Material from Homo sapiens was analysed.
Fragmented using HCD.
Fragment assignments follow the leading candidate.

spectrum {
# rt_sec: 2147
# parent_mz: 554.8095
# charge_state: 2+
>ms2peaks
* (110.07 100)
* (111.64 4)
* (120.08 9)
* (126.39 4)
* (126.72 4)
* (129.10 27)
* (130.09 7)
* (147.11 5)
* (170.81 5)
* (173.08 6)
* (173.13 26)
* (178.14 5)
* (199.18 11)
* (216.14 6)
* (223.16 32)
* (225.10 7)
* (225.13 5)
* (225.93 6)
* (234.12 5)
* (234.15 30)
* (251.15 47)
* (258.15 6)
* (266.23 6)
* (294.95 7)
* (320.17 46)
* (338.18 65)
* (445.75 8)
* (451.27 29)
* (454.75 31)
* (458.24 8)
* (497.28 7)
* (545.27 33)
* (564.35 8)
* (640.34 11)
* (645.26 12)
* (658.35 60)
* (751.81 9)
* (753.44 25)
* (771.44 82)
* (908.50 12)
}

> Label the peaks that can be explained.
imm. H 110.07; y7 771.44; b3 338.18; y6 658.35; internal LH 251.15; b3-H2O 320.17; y5 545.27; internal LH-CO 223.16; y8²⁺ 454.75; y2 234.15; b4 451.27; y1-H2O 129.10; a2 173.13; y7-H2O 753.44; y8 908.50; y6-H2O 640.34; b5 564.35; y4 458.24; y8-H2O²⁺ 445.75; y1-NH3 130.09; y2-H2O 216.14; y1 147.11

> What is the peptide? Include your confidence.
SLHLLSSHSK (0.99)

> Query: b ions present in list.
b3, b4 and b5.

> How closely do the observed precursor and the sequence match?
Theoretical m/z 554.8091; mass error +0.7 ppm.

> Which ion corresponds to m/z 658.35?
mz=658.35; ion=y6; description=the last 6 residues (LSSHSK), charge 1+

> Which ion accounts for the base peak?
m/z 110.07 is labelled imm. H, which refers to the immonium ion of histidine.